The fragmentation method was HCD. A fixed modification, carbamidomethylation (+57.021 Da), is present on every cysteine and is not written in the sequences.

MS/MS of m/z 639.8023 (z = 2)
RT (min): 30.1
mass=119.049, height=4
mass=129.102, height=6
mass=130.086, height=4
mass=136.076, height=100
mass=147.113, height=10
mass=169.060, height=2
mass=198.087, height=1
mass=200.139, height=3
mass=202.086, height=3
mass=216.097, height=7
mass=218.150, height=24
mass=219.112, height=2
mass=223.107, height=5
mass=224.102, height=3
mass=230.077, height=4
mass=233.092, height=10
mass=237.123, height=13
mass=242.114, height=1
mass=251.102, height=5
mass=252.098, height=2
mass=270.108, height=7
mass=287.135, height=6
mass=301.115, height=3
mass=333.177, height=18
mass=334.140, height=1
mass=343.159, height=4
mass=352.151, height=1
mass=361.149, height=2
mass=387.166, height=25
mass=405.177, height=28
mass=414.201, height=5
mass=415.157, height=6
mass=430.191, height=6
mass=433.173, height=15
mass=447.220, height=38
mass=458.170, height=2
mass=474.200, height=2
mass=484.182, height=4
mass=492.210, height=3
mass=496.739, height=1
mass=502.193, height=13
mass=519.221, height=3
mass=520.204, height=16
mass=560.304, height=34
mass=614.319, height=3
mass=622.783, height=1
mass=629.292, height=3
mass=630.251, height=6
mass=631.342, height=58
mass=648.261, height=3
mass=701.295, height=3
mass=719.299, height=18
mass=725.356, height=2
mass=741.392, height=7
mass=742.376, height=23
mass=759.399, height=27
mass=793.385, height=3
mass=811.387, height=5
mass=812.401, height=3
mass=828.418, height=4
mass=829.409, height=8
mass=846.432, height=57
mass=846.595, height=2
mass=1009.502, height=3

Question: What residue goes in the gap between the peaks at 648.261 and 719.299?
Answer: The peaks are 71.038 apart, matching alanine (A) with residue mass 71.037.

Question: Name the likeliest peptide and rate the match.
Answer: (-17.03)-QGTYSQALNDAK, probability 99%

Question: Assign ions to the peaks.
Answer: 136.076 imm(Y) | 631.342 y6 | 846.432 y8 | 447.220 y4 | 560.304 y5 | 405.177 a4 | 759.399 y7 | 218.150 y2 | 742.376 y7-17 | 719.299 b7 | 333.177 y3 | 520.204 b5 | 433.173 b4 | 502.193 b5-18 | 233.092 internal YS-18 | 147.113 y1 | 829.409 y8-17 | 741.392 y7-18 | 216.097 internal SQ | 270.108 b3 | 287.135 internal SQA | 630.251 b6-18 | 129.102 y1-18 | 430.191 y4-17 | 415.157 b4-18 | 414.201 internal ALND | 251.102 internal YS | 223.107 internal YS-28 | 343.159 internal LND | 130.086 y1-17 | 230.077 internal ND | 828.418 y8-18 | 301.115 internal NDA | 701.295 b7-18 | 492.210 a5 | 614.319 y6-17 | 648.261 b6 | 1009.502 y9 | 200.139 y2-18 | 252.098 b3-18 | 169.060 b2 | 242.114 a3 | 198.087 internal SQ-18 | 352.151 internal TYS | 496.739 y9-17^2+ | 334.140 internal TYS-18

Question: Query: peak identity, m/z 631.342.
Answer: mz=631.342; ion=y6; description=the last 6 residues (ALNDAK), charge 1+

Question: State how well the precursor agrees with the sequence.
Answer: The computed m/z is 639.8017; the error is therefore +1.0 ppm.

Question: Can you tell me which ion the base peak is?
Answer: The ion observed at m/z 136.076 is imm(Y). It represents the immonium ion of tyrosine.

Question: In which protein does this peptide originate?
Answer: FAS-associated factor 2 (FAF2, Q96CS3), residues 156 to 167.